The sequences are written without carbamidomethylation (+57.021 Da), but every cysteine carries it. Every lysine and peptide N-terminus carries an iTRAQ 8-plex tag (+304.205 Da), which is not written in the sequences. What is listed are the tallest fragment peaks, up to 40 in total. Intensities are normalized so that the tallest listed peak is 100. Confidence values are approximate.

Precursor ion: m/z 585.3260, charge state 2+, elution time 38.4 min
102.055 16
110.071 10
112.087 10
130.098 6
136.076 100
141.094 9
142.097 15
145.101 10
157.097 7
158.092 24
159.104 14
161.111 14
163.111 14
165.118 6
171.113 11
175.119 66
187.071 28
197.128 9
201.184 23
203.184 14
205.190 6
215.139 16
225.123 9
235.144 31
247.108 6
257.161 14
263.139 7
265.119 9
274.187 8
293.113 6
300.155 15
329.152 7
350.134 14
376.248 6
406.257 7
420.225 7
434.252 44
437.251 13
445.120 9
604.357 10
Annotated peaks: 175.119 y1, 274.187 y2, 437.251 y3, 434.252 b1, 604.357 b3, 158.092 y1-NH3, 257.161 y2-NH3, 420.225 y3-NH3, 406.257 a1, 171.113 internal IG, 187.071 internal GE, 235.144 internal YV-CO, 263.139 internal YV, 265.119 internal EY-CO, 293.113 internal EY, 300.155 internal IGE, 350.134 internal GEY, 102.055 E immonium, 112.087 R-NH3 immonium, 136.076 Y immonium
Assignment: EIGEYVR
Probability: 99%
Alternatives: none
Modified residues: only the fixed ones; Elemental formula: C45[13C]7H84N13[15N]O16; Theoretical neutral mass: 1168.6395 Da; Explained intensity: 67%; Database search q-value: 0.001; Observed mass: 1168.637 Da; Residues whose order the peaks leave open: I2-G3

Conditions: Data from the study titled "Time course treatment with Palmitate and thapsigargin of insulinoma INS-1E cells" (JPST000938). Organism: Rattus rattus. Experimental condition: material: INS-1E insulinoma cells; strain: INS-1E. Peptides were generated by digestion with trypsin. The instrument was LTQ Orbitrap Velos, and the fragmentation method was HCD.